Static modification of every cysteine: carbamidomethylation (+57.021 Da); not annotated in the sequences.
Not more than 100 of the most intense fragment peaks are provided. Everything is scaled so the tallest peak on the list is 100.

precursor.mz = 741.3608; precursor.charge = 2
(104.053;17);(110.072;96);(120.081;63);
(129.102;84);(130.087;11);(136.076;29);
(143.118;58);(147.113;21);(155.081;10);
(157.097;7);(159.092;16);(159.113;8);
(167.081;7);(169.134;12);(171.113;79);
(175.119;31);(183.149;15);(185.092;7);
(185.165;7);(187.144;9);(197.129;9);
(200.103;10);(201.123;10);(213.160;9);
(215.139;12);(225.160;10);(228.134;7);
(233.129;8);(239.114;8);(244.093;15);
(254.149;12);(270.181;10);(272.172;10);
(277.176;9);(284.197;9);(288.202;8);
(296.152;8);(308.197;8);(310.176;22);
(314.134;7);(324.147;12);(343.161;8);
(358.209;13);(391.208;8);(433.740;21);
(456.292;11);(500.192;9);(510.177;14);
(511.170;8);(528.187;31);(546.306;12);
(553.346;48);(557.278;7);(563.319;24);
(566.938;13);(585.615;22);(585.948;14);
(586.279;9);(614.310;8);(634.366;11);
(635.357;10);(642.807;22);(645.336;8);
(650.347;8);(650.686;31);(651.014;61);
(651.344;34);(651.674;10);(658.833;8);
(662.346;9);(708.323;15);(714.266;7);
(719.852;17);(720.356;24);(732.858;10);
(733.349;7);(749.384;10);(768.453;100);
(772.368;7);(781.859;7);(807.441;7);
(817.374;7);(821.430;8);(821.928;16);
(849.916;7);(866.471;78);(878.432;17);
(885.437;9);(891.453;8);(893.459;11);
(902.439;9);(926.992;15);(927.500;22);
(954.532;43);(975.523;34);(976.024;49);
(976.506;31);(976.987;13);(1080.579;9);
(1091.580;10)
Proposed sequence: [+43.0058]-DMTHWPFHVIR
ID confidence: 0.40
Lower-ranked matches: something unlisted (prob. 0.60)
Measured neutral mass: 1480.707 Da
Identified fragments: 104.053 immonium M, 110.072 immonium H, 120.081 immonium F, 159.092 immonium W, 175.119 y1+, 288.202 y2+, 500.192 a4+, 510.177 b4-H2O+, 528.187 b4+, 546.306 y8++, 662.346 y10++, 714.266 b5+, 768.453 y6+, 954.532 y7+, 1091.580 y8+

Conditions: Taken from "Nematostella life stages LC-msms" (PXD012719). This one is from Nematostella vectensis. The protease used was trypsin. The spectra come from Q Exactive, and fragmentation was by HCD.